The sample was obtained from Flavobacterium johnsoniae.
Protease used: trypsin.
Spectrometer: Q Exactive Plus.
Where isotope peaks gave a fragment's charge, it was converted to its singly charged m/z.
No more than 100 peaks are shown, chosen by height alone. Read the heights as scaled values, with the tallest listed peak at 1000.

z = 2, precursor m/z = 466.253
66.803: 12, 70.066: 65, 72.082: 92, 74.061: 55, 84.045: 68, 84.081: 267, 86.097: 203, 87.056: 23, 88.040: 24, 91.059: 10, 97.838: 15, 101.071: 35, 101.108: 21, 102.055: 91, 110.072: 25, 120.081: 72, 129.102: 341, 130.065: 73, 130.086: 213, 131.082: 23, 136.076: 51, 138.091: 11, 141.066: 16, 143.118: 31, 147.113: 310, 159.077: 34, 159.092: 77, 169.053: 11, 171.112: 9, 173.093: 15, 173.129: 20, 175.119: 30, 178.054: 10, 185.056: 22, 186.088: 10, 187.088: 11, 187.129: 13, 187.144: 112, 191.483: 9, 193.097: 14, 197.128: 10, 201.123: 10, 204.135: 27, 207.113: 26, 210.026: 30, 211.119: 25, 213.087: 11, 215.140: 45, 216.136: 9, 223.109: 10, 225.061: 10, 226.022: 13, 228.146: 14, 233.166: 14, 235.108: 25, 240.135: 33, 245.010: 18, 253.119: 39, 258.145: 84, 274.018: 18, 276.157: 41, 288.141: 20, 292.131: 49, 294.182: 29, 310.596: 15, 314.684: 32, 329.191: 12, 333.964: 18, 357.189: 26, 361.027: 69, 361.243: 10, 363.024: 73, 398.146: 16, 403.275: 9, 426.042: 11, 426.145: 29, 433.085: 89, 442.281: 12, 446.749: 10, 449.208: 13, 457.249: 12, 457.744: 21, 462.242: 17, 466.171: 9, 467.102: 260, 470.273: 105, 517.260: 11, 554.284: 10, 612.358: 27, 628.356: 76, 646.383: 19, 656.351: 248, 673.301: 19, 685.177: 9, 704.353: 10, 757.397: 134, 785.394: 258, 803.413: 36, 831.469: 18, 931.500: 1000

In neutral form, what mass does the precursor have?
930.491 Da, which is the difference m/z − 1.00728 multiplied by 2.

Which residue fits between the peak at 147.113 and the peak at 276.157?
Observed difference: 129.044. Matching residue: glutamate (E). Residue mass: 129.043.

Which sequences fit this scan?
ARELWEK [98%]

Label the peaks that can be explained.
84.045 [E-H2O immonium], 84.081 [K-NH3 immonium], 86.097 [L/I immonium], 101.108 [K immonium], 102.055 [E immonium], 129.102 [y(1)-H2O+], 130.086 [y(1)-NH3+], 147.113 [y(1)+], 159.092 [W immonium], 211.119 [b(2)-NH3+], 228.146 [b(2)+], 258.145 [y(2)-H2O+], 276.157 [y(2)+], 329.191 [a(3)+], 357.189 [b(3)+], 442.281 [a(4)+], 457.249 [parent-H2O++], 457.744 [parent-NH3++], 470.273 [b(4)+], 628.356 [a(5)+], 656.351 [b(5)+], 757.397 [a(6)+], 785.394 [b(6)+], 931.500 [parent+]